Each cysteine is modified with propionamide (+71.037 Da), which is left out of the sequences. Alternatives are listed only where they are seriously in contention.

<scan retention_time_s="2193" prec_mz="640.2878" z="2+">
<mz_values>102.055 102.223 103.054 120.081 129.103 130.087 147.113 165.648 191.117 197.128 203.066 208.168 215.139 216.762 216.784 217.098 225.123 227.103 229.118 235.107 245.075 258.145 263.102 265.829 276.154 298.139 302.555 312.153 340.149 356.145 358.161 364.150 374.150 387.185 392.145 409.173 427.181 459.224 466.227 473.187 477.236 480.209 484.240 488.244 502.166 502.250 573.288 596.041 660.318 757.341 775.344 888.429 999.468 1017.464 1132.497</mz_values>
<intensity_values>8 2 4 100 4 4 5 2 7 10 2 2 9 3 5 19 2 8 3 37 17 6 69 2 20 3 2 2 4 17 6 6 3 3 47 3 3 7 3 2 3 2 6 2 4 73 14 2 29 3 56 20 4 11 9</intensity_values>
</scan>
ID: FDEIDSAPEEK (high, 99%)
PTMs: none; Chemical formula: C55H82N12O23; Intensity explained: 86%; Backbone bonds with an ion: 9 of 10; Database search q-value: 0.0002; Measured neutral mass: 1278.561 Da; Order not fixed by the main ion series: P8-E9
Annotated peaks:
147.113	y1
276.154	y2
502.250	y4
573.288	y5
660.318	y6
775.344	y7
888.429	y8
1017.464	y9
1132.497	y10
263.102	b2
392.145	b3
129.103	y1-H2O
130.087	y1-NH3
258.145	y2-H2O
387.185	y3-H2O
484.240	y4-H2O
757.341	y7-H2O
999.468	y9-H2O
235.107	a2
364.150	a3
203.066	internal DS
227.103	internal PE
229.118	internal ID
245.075	internal DE
298.139	internal APE
340.149	internal DEI-H2O
356.145	internal PEE
358.161	internal DEI
427.181	internal APEE
473.187	internal DEID
102.055	imm. E
120.081	imm. F

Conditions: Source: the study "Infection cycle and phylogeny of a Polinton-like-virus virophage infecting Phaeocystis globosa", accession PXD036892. Sample conditions: method: Q Exactive HF. Enzymatic digestion was performed using trypsin. Which fragmentation method? HCD.